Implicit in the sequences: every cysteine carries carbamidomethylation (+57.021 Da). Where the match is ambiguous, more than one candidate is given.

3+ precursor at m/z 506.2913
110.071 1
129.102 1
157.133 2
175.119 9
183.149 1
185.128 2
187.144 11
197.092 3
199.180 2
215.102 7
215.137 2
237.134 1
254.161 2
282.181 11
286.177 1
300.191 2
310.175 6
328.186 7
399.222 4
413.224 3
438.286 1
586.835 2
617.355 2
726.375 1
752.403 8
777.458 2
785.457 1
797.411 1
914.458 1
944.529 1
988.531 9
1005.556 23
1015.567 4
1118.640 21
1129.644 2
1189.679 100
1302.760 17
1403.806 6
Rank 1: [Acetyl]-ATIALPRPLETHR
Assignment confidence: 99%
Not ruled out: none in contention
Modifications: acetylation on the N-terminus
Molecular formula: C67H113N21O19
Error: -0.1 ppm
Cleavages seen: 8 of 12
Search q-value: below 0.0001
Species: Sordaria macrospora
Neutral mass: 1515.852 Da
Order not shown by the fragments: P6-R7, P8-E10, T11-H12
Annotated peaks:
  110.07 immonium H
  157.13 int IA-CO
  175.12 y1
  185.13 int IA
  187.14 int TI-CO
  197.09 b2-H2O
  215.10 b2
  215.14 int TI
  254.16 int PR
  282.18 int ALP
  286.18 int TIA
  300.19 a3
  310.18 b3-H2O
  328.19 b3
  399.22 b4
  413.22 y3
  752.40 y6
  988.53 y8-NH3
  1005.56 y8
  1118.64 y9
  1189.68 y10
  1302.76 y11
  1403.81 y12

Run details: Sample origin: Sordaria macrospora. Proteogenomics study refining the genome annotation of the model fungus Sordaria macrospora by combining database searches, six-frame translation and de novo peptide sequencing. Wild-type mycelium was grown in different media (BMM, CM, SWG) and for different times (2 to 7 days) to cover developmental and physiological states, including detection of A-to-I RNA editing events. Digest: trypsin.